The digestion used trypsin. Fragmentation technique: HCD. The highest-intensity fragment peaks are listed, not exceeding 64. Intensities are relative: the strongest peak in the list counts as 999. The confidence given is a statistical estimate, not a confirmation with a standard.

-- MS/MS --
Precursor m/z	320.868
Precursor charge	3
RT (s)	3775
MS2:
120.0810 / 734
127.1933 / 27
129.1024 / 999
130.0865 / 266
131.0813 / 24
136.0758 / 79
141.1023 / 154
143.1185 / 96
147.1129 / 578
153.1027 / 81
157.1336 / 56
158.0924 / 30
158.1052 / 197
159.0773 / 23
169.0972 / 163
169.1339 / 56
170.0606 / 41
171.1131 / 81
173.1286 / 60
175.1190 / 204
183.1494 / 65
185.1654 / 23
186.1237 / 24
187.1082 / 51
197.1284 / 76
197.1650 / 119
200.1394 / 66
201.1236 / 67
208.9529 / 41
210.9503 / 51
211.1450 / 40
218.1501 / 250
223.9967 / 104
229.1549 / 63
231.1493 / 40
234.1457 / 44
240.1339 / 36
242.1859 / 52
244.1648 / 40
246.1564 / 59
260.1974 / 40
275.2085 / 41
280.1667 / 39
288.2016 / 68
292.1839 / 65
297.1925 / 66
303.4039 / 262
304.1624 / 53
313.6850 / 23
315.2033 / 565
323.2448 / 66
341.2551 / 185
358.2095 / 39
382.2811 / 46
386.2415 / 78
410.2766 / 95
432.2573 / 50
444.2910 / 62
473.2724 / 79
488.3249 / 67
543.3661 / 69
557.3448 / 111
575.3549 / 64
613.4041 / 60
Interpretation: KVIFSAPAK, probability 0.99
Modified residues: none
Molecular formula: C46H77N11O11
Calculated monoisotopic mass: 959.5804 Da
Cleavages seen: 6 of 8
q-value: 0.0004
Measured neutral mass: 959.582 Da
Residues whose order the peaks leave open: K1-I3
Marked peaks: Imm-F (120.0810), y1-H2O (129.1024), y1-NH3 (130.0865), int. SA-CO (131.0813), int. AP-CO (141.1023), y1 (147.1129), y3²⁺ (158.1052), int. SA (159.0773), int. AP (169.0972), y2-H2O (200.1394), y2-NH3 (201.1236), b2-NH3 (211.1450), y2 (218.1501), int. APA (240.1339), y3-H2O (297.1925), y3 (315.2033), b3-H2O (323.2448), b3 (341.2551), y7-H2O²⁺ (358.2095), y4 (386.2415), y5 (473.2724), b4 (488.3249), b5-H2O (557.3448), b5 (575.3549)